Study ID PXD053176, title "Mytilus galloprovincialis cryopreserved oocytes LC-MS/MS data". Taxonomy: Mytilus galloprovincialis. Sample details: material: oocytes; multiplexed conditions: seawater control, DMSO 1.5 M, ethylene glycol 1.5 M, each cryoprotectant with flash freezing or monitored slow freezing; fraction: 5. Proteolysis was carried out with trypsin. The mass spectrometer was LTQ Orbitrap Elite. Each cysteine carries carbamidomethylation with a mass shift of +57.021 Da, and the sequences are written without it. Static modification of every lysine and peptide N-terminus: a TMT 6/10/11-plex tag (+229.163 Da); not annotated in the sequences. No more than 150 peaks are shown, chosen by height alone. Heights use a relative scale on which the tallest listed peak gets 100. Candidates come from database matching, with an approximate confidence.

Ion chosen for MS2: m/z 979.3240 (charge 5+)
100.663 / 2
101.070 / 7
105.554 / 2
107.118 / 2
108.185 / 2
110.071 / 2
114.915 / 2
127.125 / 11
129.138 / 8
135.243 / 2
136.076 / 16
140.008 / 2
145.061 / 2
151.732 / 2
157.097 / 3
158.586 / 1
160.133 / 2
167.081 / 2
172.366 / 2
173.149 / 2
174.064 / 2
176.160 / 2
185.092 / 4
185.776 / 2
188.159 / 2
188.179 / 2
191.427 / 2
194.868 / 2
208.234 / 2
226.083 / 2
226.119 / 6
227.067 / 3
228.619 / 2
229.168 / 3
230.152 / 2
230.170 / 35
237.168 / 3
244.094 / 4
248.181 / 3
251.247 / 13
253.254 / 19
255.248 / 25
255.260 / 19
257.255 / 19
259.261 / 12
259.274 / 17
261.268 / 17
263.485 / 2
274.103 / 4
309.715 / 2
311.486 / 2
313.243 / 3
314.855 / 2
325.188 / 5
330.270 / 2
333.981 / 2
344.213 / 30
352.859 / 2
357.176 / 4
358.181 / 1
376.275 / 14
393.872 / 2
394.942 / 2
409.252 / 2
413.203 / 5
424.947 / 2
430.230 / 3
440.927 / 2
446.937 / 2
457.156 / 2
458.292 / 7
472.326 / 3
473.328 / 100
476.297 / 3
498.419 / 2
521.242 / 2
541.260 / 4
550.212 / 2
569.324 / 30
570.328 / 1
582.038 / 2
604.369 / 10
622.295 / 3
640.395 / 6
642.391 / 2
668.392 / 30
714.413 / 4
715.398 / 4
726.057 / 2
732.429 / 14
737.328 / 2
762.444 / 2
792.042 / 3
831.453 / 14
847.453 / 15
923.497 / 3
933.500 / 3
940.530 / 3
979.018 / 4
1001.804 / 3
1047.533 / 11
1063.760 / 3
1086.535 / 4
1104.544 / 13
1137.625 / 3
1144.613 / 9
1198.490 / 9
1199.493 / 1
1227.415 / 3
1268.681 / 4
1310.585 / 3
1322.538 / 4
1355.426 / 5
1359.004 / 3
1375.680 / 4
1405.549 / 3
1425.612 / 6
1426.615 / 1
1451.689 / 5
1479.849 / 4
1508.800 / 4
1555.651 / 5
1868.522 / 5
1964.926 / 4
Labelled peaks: 376.28 [y1]; 473.33 [y2]; 237.17 [y2 2+]; 604.37 [y3]; 732.43 [y4]; 847.45 [y5]; 1144.61 [y8]; 344.21 [b1]; 569.32 [b3]; 668.39 [b4]; 831.45 [b5]; 714.41 [y4-H2O]; 715.40 [y4-NH3]; 1086.54 [b8-NH3]; 640.40 [a4]; 157.10 [internal-PS-CO]; 167.08 [internal-PS-H2O]; 185.09 [internal-PS]; 226.12 [internal-PQ]; 244.09 [internal-DQ]; 325.19 [internal-PQV]; 357.18 [internal-DQL]; 413.20 [internal-PSLD]; 541.26 [internal-PSLDQ]; 940.53 [internal-PDQLEK]; 101.07 [imm. Q]; 110.07 [imm. H]; 136.08 [imm. Y]; 230.17 [cleaved tag]; 127.13 [reporter ion]; 129.14 [reporter ion]; 358.18 [internal-DQL iso1]; 570.33 [b3 iso1]
Peptide: NPQVYTNGLQADVHDKPDQLEKPLTMQPSLDQMPK (fairly high)
Elemental formula: C204[13C]16H355N51[15N]4O65S2 | Theoretical neutral mass: 4891.6024 Da | Mass error: -3.8 ppm | Explained intensity: 52% | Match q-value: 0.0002 | Source protein: Vitellogenin (MGAL_10B083961, A0A8B6F3S5) | Taxon: Mytilus galloprovincialis | Measured neutral mass: 4891.584 Da